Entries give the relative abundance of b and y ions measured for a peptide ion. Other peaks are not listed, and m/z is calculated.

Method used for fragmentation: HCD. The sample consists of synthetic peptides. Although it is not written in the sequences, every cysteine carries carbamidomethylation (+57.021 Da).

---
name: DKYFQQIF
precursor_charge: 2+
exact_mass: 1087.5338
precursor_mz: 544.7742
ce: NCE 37
mz_values: [166.086,244.129,279.170,341.663,405.693,407.193,554.261,682.320,810.378]
intensity_values: [100,23,15,19,2,26,30,19,19]
assignment: ["y1","b2","y2","b5^2+","b6^2+","b3","b4","b5","b6"]

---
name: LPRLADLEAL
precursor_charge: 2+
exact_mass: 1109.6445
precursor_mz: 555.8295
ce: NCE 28
mz_values: [132.102,203.139,332.182,333.700,367.245,390.242,454.764,480.329,490.282,551.366,666.393,779.477,900.515,908.520,979.557,997.568]
intensity_values: [35,54,2,7,3,8,34,1,13,7,33,33,1,100,38,3]
assignment: ["y1","y2","y3","b6^2+","b3","b7^2+","b8^2+","b4","b9^2+","b5","b6","b7","y8","b8","b9","y9"]

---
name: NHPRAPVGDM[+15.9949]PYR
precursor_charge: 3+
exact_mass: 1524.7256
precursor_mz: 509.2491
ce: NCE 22
mz_values: [175.119,252.109,386.714,435.235,472.738,546.256,582.270,637.819,754.319]
intensity_values: [1,33,3,1,6,2,5,100,2]
assignment: ["y1","b2","b7^2+","y3","b9^2+","b10^2+","y4","y11^2+","y6"]

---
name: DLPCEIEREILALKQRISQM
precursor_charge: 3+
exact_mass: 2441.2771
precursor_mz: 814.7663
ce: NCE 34
mz_values: [150.058,229.118,278.117,365.149,445.747,502.289,537.808,571.761,594.350,628.303,634.334,650.892,684.845,720.364,762.393,793.464,857.985,890.488,904.982,914.527,979.049,983.033,1003.572,1039.575,1059.064,1074.609,1083.091,1107.590,1142.515,1147.120,1187.693,1255.599]
intensity_values: [8,18,4,4,12,10,10,12,8,8,10,4,6,10,40,8,6,32,2,6,14,4,16,2,24,22,2,100,10,2,8,4]
assignment: ["y1","b2","y2","y3","y7^2+","y8^2+","y9^2+","b9^2+","y10^2+","b10^2+","y5","y11^2+","b11^2+","b12^2+","y6","y13^2+","y14^2+","y7","b15^2+","y15^2+","y16^2+","b16^2+","y8","b17^2+","y17^2+","y9","b18^2+","y18^2+","b9","b19^2+","y10","b10"]

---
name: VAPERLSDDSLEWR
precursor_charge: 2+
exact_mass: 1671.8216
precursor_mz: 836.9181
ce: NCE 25
mz_values: [175.119,361.198,553.309,638.818,690.357,751.865,805.384,868.452,983.479,1007.443,1120.527,1312.638,1498.717]
intensity_values: [10,86,6,26,79,9,85,100,73,4,4,75,12]
assignment: ["y1","y2","b5","y10^2+","y5","y12^2+","y6","b8","b9","y8","y9","b12","b13"]

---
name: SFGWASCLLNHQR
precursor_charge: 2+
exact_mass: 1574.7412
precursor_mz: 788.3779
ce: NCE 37
mz_values: [175.119,235.108,292.129,303.178,440.236,470.743,554.279,667.363,780.448,940.478,1027.510,1098.547,1341.648]
intensity_values: [39,32,27,25,34,7,34,36,24,39,100,94,29]
assignment: ["y1","b2","b3","y2","y3","y7^2+","y4","y5","y6","y7","y8","y9","y11"]

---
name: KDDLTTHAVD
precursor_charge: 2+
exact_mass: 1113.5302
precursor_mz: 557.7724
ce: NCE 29
mz_values: [233.113,244.129,304.150,359.156,406.201,441.209,441.719,491.254,643.305,674.336,756.389,811.394,871.416,882.432,986.443]
intensity_values: [10,4,4,4,72,8,100,37,5,9,7,15,10,15,18]
assignment: ["y2","b2","y3","b3","b7^2+","y4","b8^2+","b9^2+","y6","b6","y7","b7","y8","b8","y9"]